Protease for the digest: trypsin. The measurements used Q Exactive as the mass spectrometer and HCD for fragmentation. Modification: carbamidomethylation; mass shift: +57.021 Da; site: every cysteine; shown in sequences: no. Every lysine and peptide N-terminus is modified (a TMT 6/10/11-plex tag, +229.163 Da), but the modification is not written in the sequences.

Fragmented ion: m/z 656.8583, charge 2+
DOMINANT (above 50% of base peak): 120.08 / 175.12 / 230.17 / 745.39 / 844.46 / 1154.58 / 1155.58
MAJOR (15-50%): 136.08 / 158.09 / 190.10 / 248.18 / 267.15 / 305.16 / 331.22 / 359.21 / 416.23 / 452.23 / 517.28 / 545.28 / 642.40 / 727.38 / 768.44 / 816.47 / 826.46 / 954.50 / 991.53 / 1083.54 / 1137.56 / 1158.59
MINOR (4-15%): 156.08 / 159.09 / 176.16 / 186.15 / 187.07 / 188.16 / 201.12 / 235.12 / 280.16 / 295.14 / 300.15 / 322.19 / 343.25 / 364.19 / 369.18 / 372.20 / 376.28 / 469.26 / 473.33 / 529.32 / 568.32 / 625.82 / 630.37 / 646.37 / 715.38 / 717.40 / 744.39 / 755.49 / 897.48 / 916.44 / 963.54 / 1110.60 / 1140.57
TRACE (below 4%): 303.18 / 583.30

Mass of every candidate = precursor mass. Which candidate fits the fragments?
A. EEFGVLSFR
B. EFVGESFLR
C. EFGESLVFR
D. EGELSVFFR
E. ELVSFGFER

D = EGELSVFFR. Count of matched b and y ions: 5 for A, 3 for B, 5 for C, 13 for D and 3 for E.

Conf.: 99%
Annotated peaks:
175.12 y(1)
322.19 y(2)
469.26 y(3)
568.32 y(4)
768.44 y(6)
897.48 y(7)
954.50 y(8)
359.21 b(1)
416.23 b(2)
545.28 b(3)
745.39 b(5)
844.46 b(6)
991.53 b(7)
158.09 y(1)-NH3
305.16 y(2)-NH3
452.23 y(3)-NH3
727.38 b(5)-H2O
826.46 b(6)-H2O
331.22 a(1)
517.28 a(3)
717.40 a(5)
816.47 a(6)
963.54 a(7)
187.07 internal GE
201.12 internal LS
267.15 internal FF-CO
295.14 internal FF
300.15 internal GEL
120.08 immonium F
230.17 cleaved tag